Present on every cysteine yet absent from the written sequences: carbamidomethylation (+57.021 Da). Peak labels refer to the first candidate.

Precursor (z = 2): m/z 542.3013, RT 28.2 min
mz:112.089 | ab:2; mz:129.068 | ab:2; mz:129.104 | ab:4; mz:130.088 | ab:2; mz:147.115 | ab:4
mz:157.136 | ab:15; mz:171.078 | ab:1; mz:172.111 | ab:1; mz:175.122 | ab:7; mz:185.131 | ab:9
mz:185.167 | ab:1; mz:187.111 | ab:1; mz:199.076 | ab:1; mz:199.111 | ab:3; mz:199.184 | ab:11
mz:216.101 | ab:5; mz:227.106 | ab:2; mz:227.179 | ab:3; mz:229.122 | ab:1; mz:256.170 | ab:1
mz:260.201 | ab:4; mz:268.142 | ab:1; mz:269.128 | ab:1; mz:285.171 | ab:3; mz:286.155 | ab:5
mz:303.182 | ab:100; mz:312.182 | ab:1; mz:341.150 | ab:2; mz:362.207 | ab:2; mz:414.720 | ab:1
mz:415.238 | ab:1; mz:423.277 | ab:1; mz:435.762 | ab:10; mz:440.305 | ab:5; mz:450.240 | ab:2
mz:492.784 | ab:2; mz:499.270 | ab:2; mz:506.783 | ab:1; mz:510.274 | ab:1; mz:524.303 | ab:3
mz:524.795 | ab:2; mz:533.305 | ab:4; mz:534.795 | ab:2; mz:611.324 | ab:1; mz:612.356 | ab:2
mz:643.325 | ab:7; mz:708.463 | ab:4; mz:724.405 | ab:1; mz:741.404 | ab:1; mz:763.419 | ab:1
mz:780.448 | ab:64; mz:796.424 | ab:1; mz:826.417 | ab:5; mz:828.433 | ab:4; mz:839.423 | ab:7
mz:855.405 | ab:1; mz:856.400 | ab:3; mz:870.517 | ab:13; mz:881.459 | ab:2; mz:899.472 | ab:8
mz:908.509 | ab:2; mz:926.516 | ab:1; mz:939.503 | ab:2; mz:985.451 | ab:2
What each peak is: y1 at 147.115, y3 at 362.207, y4 at 499.270, y5 at 612.356, y6 at 741.404, y7 at 828.433, y7++ at 414.720, y8 at 899.472, y8++ at 450.240, y9++ at 506.783, b2 at 185.131, b3 at 256.170, y1-H2O at 129.104, y1-NH3 at 130.088, y8-H2O at 881.459, a2 at 157.136
Peptide matches:
1. ALASELHTNK [high]
PTMs: none; Chemical formula: C46H78N14O16; Precursor error: +14.8 ppm; Explained intensity: 16%; Observed mass: 1082.588 Da; Residues the ladder does not order: T8-N9

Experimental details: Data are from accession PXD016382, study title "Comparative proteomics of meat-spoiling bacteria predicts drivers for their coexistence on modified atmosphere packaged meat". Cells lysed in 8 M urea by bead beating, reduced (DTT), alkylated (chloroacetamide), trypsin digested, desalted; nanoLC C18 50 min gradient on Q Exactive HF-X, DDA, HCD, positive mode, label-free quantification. Recorded for this sample: material: bacterial cells; medium: meat simulation medium; time: exponential growth phase. For digestion, trypsin was used. The spectra come from Q Exactive HF-X, and fragmentation was by HCD.